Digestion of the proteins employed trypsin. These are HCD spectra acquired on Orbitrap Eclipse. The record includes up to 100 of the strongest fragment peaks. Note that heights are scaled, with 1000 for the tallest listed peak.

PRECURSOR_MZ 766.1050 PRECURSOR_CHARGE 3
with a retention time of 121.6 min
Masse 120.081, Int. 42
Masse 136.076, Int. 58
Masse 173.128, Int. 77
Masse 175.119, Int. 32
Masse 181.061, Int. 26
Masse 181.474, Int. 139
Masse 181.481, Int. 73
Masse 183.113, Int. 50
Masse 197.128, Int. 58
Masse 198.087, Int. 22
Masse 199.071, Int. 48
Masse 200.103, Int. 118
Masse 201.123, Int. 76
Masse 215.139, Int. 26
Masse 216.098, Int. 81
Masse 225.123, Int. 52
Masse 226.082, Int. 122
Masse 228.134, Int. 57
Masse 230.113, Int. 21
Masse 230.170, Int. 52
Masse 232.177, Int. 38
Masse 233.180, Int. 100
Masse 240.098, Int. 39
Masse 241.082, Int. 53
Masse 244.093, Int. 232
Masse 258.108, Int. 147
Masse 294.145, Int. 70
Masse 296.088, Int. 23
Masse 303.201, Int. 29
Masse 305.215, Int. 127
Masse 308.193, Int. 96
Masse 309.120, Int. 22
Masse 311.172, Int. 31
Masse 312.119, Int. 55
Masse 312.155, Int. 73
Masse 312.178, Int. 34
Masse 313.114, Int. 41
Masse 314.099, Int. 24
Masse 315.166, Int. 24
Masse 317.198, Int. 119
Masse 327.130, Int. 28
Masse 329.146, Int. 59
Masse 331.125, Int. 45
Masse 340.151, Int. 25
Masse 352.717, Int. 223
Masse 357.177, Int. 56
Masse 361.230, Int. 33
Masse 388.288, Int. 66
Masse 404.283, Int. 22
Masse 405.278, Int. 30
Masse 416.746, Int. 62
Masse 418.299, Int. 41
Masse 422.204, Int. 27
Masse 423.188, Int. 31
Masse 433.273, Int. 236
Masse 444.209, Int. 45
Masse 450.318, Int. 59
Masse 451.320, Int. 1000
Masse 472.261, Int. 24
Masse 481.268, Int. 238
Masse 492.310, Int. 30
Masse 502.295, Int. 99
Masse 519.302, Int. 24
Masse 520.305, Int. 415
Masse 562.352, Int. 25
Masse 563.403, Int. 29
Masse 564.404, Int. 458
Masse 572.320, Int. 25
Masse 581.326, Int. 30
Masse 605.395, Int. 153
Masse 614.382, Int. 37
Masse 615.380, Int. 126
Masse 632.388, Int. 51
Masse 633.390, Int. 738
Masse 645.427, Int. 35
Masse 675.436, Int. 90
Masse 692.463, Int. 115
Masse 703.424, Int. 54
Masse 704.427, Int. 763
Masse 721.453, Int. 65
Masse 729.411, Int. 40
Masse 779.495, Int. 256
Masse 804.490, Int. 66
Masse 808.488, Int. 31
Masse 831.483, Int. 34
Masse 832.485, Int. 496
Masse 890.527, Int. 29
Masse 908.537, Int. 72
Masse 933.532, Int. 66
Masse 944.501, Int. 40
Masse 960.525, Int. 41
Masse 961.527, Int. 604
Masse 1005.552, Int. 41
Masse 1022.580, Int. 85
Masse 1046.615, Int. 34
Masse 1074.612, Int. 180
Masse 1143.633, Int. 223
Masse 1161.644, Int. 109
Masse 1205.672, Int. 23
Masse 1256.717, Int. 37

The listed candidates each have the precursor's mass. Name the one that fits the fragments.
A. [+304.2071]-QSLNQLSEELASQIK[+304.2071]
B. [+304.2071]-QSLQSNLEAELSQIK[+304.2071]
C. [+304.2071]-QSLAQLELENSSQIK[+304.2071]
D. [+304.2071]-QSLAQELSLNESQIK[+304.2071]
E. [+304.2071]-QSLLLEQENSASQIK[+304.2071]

Candidate D. b and y ions matched: 7 for A, 7 for B, 10 for C, 14 for D and 7 for E.

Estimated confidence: 0.99
Ions assigned: 173.128 int SL-CO; 183.113 int SL-H2O; 198.087 int SQ-H2O; 200.103 int AQ; 201.123 int SL; 216.098 int SQ; 226.082 int NE-H2O; 228.134 int LN; 230.113 int QE-CO; 240.098 int QE-H2O; 244.093 int NE; 258.108 int QE; 305.215 cleaved tag; 313.114 int NES-H2O; 315.166 int SLN; 329.146 int AQE; 331.125 int NES; 357.177 int LNE; 405.278 a1; 433.273 b1; 444.209 int SLNE; 451.320 y1; 492.310 a2; 502.295 b2-H2O; 520.305 b2; 564.404 y2; 605.395 a3; 615.380 b3-H2O; 633.390 b3; 675.436 y3-NH3; 692.463 y3; 704.427 b4; 779.495 y4; 804.490 a5; 832.485 b5; 890.527 y5-H2O; 908.537 y5; 933.532 a6; 944.501 b6-NH3; 961.527 b6; 1005.552 y6-NH3; 1022.580 y6; 1046.615 a7; 1074.612 b7; 1143.633 b8-H2O; 1161.644 b8; 1205.672 y8-NH3; 1256.717 b9-H2O